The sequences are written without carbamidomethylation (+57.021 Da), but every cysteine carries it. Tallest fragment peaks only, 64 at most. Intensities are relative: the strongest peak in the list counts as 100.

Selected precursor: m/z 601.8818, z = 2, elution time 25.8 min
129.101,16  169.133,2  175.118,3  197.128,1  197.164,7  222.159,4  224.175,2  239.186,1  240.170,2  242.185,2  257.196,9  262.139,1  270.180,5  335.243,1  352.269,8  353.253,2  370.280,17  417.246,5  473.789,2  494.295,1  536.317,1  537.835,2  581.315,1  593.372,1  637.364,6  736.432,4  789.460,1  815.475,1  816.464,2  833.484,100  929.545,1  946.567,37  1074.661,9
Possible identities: {"KKLPVTTLFR": "almost certain"}
Elemental formula: C57H99N15O13
Precursor mass error: -4.7 ppm
Bonds covered: 7 of 9
Protein: DNA-directed RNA polymerase subunit beta (rpoB, A5FIJ3)
Residues: 196-205
Observed mass: 1201.749 Da
Fragment matches:
169.133 → int PV-CO
175.118 → y1
197.128 → int PV
239.186 → b2-H2O
240.170 → b2-NH3
242.185 → int KL
257.196 → b2
352.269 → b3-H2O
353.253 → b3-NH3
370.280 → b3
417.246 → y7 2+
473.789 → y8 2+
536.317 → y4
537.835 → y9 2+
593.372 → parent-NH3 2+
637.364 → y5
736.432 → y6
815.475 → y7-H2O
816.464 → y7-NH3
833.484 → y7
929.545 → y8-NH3
946.567 → y8
1074.661 → y9

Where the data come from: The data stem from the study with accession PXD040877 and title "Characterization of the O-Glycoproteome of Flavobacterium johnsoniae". The sample derives from Flavobacterium johnsoniae UW101. Sample conditions: strain: UW101; material: soluble fraction; extract: SDS-PAGE gel bands, trypsin digest. Digestion protease: trypsin. Note that the instrument was Orbitrap Fusion Lumos.